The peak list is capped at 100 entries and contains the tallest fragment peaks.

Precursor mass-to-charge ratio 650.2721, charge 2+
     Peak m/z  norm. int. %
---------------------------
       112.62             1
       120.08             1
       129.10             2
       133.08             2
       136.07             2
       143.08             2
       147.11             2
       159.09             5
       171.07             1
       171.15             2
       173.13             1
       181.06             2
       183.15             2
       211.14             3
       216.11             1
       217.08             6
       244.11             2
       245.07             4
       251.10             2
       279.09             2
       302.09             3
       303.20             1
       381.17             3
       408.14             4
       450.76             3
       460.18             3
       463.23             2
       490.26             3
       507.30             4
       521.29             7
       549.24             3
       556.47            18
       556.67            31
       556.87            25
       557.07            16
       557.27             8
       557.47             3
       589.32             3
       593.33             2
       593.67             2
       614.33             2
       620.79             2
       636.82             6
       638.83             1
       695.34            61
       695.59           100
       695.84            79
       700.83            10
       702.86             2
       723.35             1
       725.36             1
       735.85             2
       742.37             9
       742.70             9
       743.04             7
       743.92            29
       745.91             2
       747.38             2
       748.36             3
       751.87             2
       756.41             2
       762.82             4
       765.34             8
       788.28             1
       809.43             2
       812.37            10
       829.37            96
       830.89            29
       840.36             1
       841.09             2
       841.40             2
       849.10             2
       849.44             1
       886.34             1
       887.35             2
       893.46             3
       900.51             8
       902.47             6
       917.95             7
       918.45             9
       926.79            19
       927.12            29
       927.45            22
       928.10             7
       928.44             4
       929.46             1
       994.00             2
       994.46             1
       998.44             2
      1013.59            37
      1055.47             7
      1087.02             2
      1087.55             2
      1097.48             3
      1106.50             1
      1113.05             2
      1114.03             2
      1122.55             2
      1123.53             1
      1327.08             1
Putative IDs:
1. DEGWYWC(+57.02)GVK: more likely than not, 65%
Ion assignments:
147.11  y1
303.20  y3
463.23  y4
812.37  y6
998.44  y7
1055.47  y8
245.07  b2
302.09  b3
129.10  y1-H2O
217.08  a2
136.07  imm. Y
159.09  imm. W

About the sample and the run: Sample from Homo sapiens. Conditions of this sample: material: tracheal aspirate; clinical group: intubated premature infant with lung injury. Protease for the digest: trypsin. Instrument: Q Exactive, HCD.